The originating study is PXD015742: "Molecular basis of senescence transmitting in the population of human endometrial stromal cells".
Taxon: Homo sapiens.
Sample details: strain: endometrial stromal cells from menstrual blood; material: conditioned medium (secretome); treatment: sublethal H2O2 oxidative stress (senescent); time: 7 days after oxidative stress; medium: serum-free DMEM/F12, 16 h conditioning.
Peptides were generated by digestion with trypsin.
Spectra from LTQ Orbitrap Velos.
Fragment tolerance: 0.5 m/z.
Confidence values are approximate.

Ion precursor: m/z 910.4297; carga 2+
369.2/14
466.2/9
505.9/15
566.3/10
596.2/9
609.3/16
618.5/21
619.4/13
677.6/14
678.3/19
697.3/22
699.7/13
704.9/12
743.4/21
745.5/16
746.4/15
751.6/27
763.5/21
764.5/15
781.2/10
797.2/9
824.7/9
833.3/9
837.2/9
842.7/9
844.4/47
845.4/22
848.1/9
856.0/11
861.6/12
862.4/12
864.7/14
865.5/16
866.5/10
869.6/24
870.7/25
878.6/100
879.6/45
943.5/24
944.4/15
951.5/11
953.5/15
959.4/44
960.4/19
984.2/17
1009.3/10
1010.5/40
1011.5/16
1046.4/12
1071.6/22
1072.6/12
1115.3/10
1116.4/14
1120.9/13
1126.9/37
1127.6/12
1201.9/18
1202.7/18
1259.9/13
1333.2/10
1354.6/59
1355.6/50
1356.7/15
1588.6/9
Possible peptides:
1) M(ox)GNFPWQVFTNIHGR 0.90
Theoretical neutral mass: 1818.8624 Da | Precursor mass error: -9.6 ppm | Explained intensity: 34% | Organism: Homo sapiens | Residues whose order the peaks leave open: G2-N3, P5-W6, N11-I12, G14-R15
Annotated peaks:
369.2/14 y3
466.2/9 b4
505.9/15 none
566.3/10 none
596.2/9 y5
609.3/16 none
618.5/21 none
619.4/13 none
677.6/14 none
678.3/19 none
697.3/22 y6
699.7/13 none
704.9/12 none
743.4/21 none
745.5/16 none
746.4/15 none
751.6/27 y12++
763.5/21 none
764.5/15 none
781.2/10 none
797.2/9 none
824.7/9 none
833.3/9 none
837.2/9 y14++
842.7/9 none
844.4/47 y7
845.4/22 y7 13C
848.1/9 none
856.0/11 none
861.6/12 none
862.4/12 none
864.7/14 none
865.5/16 none
866.5/10 none
869.6/24 none
870.7/25 none
878.6/100 none
879.6/45 none
943.5/24 y8
944.4/15 y8 13C
951.5/11 none
953.5/15 none
959.4/44 b8-NH3
960.4/19 b8-NH3 13C
984.2/17 none
1009.3/10 none
1010.5/40 none
1011.5/16 none
1046.4/12 none
1071.6/22 y9
1072.6/12 y9 13C
1115.3/10 none
1116.4/14 none
1120.9/13 none
1126.9/37 none
1127.6/12 none
1201.9/18 none
1202.7/18 none
1259.9/13 none
1333.2/10 none
1354.6/59 y11
1355.6/50 y11 13C
1356.7/15 none
1588.6/9 b13